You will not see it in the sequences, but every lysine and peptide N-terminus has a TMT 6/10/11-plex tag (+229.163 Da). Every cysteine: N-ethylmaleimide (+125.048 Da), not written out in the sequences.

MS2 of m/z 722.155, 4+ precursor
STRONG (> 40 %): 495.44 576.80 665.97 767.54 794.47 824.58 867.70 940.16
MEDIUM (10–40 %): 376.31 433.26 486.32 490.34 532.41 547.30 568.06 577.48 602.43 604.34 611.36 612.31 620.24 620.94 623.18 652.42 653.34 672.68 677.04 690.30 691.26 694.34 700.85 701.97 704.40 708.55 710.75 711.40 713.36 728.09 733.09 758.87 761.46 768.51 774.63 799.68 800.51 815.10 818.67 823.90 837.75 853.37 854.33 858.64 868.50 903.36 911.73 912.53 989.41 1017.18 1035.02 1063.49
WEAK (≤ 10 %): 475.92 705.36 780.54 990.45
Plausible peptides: {"TPPSPGSPLPFLLLSYPSGGSGGGGK": "confident, 99%"}
Chemical formula: C127[13C]8H211N29[15N]2O38 | Theoretical neutral mass: 2884.5740 Da | Intensity explained: 44% | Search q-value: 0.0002 | Measured neutral mass: 2884.591 Da | Stretches of unproven order: T1-S4, P5-S7, P8-L9, P10-L13, P17-S21
Peak annotations: 376.31 is y1, 433.26 is y2, 490.34 is y3, 495.44 is y10^2, 547.30 is y4, 576.80 is y11^2, 604.34 is y5, 612.31 is b4, 677.04 is y13^2, 767.54 is b13^2, 823.90 is b14^2, 853.37 is b7, 854.33 is b7+i, 867.70 is b15^2, 940.16 is b16-H2O^2, 989.41 is y10, 990.45 is y10+i, 1017.18 is y19^2, 1063.49 is b9

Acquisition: The sample derives from Mus musculus. Enzyme: trypsin. The peptide ions were fragmented by CID; the mass spectrometer was LTQ Orbitrap Velos. Fragment m/z values are accurate only to about 0.5.